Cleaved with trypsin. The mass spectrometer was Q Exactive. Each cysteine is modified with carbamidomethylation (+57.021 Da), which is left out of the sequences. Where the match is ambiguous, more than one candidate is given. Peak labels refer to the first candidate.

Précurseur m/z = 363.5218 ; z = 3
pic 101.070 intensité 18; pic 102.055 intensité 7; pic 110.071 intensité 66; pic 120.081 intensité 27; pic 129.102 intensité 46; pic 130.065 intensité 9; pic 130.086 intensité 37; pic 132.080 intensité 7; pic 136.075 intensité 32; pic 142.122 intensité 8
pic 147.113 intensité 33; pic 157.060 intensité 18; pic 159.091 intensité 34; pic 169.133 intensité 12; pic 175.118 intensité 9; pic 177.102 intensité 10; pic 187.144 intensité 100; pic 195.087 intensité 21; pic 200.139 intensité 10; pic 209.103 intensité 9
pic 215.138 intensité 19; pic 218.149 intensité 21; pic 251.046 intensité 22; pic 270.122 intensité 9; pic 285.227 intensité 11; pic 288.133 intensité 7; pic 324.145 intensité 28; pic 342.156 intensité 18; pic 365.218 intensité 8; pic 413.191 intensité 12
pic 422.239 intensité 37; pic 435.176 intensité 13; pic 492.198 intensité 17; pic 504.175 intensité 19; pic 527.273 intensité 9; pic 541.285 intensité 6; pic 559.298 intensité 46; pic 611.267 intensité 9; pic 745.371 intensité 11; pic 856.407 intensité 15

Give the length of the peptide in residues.
Residues: 9.

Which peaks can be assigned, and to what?
147.11 y1+ | 218.15 y2+ | 365.22 y3+ | 422.24 y4+ | 559.30 y5+ | 745.37 y6+ | 215.14 b2+ | 129.10 y1-H2O+ | 130.09 y1-NH3+ | 200.14 y2-H2O+ | 856.41 y7-H2O+ | 187.14 a2+ | 195.09 int. HG | 324.15 int. WH | 342.16 int. HGF | 413.19 int. HGFA | 102.06 immonium E | 110.07 immonium H | 120.08 immonium F | 159.09 immonium W

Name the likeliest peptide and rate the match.
TLEWHGFAK [0.99]

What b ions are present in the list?
b2.

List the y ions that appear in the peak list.
y1, y2, y3, y4, y5 and y6.